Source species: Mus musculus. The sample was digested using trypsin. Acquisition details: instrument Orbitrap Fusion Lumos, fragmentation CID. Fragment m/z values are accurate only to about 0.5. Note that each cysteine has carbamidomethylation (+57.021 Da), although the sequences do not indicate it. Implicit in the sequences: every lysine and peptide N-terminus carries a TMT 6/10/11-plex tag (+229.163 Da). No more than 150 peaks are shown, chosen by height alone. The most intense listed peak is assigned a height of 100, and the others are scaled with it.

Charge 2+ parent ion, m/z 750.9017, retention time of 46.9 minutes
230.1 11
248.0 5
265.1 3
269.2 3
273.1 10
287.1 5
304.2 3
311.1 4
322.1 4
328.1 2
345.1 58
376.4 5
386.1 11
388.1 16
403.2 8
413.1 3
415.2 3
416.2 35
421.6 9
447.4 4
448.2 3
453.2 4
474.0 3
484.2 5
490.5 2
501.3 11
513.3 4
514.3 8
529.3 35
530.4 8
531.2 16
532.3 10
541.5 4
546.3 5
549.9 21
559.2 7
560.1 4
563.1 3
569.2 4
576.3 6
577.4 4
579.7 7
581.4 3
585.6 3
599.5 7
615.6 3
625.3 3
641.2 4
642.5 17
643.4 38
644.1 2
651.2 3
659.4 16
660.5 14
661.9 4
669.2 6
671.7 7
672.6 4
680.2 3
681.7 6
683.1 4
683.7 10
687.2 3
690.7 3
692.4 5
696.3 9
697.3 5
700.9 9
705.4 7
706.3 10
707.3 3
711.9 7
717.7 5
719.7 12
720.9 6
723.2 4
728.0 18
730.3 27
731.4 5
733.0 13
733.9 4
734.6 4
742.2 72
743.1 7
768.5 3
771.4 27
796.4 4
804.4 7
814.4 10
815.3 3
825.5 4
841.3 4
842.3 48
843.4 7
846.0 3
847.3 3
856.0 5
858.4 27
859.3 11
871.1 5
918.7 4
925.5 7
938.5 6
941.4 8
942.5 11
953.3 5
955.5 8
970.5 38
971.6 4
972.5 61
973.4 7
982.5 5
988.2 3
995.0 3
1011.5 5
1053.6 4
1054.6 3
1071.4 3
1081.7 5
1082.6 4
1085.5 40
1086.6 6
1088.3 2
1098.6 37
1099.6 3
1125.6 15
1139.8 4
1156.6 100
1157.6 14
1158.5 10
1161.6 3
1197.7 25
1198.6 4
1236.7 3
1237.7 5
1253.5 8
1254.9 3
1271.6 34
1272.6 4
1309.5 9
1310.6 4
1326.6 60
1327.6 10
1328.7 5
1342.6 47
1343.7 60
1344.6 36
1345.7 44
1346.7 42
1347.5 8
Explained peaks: 304.2 is y2; 403.2 is y3; 531.2 is y4; 659.4 is y5; 730.3 is y6; 858.4 is y7; 972.5 is y8; 1085.5 is y9; 1156.6 is y10; 345.1 is b1; 416.2 is b2; 529.3 is b3; 643.4 is b4; 771.4 is b5; 842.3 is b6; 970.5 is b7; 1098.6 is b8; 1197.7 is b9; 1326.6 is b10; 287.1 is y2-NH3; 386.1 is y3-NH3; 513.3 is y4-H2O; 955.5 is y8-NH3; 625.3 is b4-H2O; 825.5 is b6-NH3; 1309.5 is b10-NH3; 388.1 is a2; 501.3 is a3; 814.4 is a6; 942.5 is a7; 742.2 is parent-H2O^2; 530.4 is b3 isotope; 731.4 is y6 isotope; 843.4 is b6 isotope; 859.3 is y7 isotope; 971.6 is b7 isotope; 973.4 is y8 isotope; 1086.6 is y9 isotope; 1099.6 is b8 isotope; 1157.6 is y10 isotope; 1198.6 is b9 isotope; 1310.6 is b10-NH3 isotope; 1327.6 is b10 isotope
Leading candidate: DALNQAQQVER [99%]
Molecular formula: C59[13C]4H106N19[15N]O22 | Cleavages seen: 10 of 10 | Residues the ladder does not order: none